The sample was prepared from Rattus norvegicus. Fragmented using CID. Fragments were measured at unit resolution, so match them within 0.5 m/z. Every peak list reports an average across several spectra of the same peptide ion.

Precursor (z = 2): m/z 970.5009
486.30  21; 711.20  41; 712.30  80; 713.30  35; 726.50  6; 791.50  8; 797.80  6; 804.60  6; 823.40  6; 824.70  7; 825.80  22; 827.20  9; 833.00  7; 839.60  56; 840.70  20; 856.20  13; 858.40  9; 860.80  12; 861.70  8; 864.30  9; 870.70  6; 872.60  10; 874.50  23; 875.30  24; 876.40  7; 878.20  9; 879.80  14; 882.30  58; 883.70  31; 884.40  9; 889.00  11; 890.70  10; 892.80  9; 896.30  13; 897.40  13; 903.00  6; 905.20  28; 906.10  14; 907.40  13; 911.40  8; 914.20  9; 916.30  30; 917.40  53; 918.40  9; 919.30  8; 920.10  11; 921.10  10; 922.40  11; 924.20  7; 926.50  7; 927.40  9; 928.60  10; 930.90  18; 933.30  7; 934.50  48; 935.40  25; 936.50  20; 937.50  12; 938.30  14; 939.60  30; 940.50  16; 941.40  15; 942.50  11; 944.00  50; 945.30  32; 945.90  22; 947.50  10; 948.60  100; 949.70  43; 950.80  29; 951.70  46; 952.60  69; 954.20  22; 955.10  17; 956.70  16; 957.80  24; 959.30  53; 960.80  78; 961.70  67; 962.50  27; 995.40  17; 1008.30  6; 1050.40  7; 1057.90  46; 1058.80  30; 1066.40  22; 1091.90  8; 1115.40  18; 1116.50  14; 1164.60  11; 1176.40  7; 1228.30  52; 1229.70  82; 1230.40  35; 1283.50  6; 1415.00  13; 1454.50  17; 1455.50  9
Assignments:
mz,ion
486.30,y4
712.30,y6 +PE
882.30,y8 +GL
995.40,y9 +L
1066.40,y10 +A
1229.70,y11 +Y
920.10,y16^2+
711.20,b6
945.30,b8 +YA
1115.40,b10 +LG
1454.50,b13 +LPE
833.00,b15^2+ +PL
856.20,b7-18
927.40,b8-18
713.30,y6 isotope
1116.50,b10 isotope
1455.50,b13 isotope
Sequence: TC[+57.0215]HQAIYALGLPEPLEK
Posterior probability: 0.99
Could also be: -
Modified residues: carbamidomethylation on C2; Molecular formula: C87H138N22O26S; Theoretical neutral mass: 1938.9873 Da; Matched intensity: 22%; Bond coverage: 9 of 16; Order not shown by the fragments: C2-I6, P12-E13, P14-L15, E16-K17